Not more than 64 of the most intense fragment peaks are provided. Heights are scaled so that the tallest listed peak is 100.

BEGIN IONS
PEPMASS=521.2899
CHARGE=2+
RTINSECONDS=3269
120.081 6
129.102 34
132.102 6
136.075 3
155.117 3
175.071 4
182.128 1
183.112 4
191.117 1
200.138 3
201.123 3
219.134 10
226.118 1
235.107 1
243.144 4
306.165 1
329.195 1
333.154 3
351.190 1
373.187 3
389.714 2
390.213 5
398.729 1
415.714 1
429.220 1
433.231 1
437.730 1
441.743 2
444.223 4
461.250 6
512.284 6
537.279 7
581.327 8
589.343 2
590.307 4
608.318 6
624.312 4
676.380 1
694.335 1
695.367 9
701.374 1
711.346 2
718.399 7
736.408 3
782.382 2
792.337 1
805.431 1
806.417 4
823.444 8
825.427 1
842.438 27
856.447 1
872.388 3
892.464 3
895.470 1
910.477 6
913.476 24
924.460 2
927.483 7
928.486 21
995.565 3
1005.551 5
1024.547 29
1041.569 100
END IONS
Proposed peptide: KAFNKFSSL (confident, 99%)
Backbone bonds with an ion: 8 of 8
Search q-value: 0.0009
From protein: Zinc finger protein 678 (ZNF678, Q5SXM1)
Organism: Homo sapiens
Observed mass: 1040.565 Da
Stretches of unproven order: none
Assigned peaks: 120.081 = immonium F, 132.102 = y1, 182.128 = b2-H2O, 183.112 = b2-NH3, 200.138 = b2, 201.123 = y2-H2O, 219.134 = y2, 306.165 = y3, 329.195 = b3-H2O, 333.154 = internal AFN, 390.213 = internal FNK, 444.223 = b4-NH3, 461.250 = b4, 512.284 = parent-H2O^2+, 537.279 = internal FNKF, 581.327 = y5, 589.343 = b5, 695.367 = y6, 718.399 = b6-H2O, 736.408 = b6, 805.431 = b7-H2O, 806.417 = b7-NH3, 823.444 = b7, 842.438 = y7, 892.464 = b8-H2O, 895.470 = y8-H2O, 910.477 = b8, 913.476 = y8, 1041.569 = parent

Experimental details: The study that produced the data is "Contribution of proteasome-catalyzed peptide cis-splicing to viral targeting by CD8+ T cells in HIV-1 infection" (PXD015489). The sample was taken from Homo sapiens. Experimental condition: strain: CD4.221 HLA-C*03:03 transfectant; material: B cell line cells; treatment: HIV-1 NL4-3 infection; extract: HLA class I-bound peptides (W6/32 immunoprecipitation). Keep in mind that nobody digested this sample with a protease before measuring it. Measured on Orbitrap Fusion Lumos.